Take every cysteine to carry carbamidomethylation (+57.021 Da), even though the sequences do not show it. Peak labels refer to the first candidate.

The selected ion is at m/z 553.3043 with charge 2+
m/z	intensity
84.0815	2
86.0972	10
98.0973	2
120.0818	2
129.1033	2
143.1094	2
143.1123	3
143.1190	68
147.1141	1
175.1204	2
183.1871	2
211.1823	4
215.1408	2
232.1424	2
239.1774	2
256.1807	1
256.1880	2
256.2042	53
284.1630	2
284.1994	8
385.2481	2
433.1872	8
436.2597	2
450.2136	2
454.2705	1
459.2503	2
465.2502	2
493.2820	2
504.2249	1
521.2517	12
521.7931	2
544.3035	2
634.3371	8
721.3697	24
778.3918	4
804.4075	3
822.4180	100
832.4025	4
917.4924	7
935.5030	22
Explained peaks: none made
Best candidate: unknown
Precursor neutral mass: 1104.594 Da

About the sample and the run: Source species: Borreliella burgdorferi. The sample: run type: fraction series; strain: B31-5A4; extract: total proteome, high pH reversed-phase fractionation; fraction: fraction 14.